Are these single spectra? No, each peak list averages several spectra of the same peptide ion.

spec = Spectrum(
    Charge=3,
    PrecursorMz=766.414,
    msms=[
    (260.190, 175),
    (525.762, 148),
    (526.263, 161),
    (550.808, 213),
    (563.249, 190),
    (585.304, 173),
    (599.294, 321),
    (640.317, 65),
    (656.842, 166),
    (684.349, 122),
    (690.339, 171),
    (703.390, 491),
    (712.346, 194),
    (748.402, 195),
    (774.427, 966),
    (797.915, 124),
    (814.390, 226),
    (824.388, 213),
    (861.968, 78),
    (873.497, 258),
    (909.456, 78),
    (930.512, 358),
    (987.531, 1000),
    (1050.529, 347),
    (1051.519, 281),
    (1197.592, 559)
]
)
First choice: FGGAEIHPVAAFIGGVASQEVIK, 0.90
Modified residues: none
Molecular formula: C106H165N27O30
Monoisotopic mass: 2296.2216 Da
Peak labels: {"y2": 260.190, "b11++": 525.762, "b11++ isotope": 526.263, "y11++": 550.808, "b12++": 599.294, "b14++": 684.349, "y6": 703.390, "b7": 712.346, "y7": 774.427, "b17++": 797.915, "y17++": 861.968, "y8": 873.497, "y9": 930.512, "y10": 987.531, "b11": 1050.529, "b11 isotope": 1051.519, "b12": 1197.592}

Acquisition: This sample is of Zea mays origin. Spectra were acquired by CID fragmentation.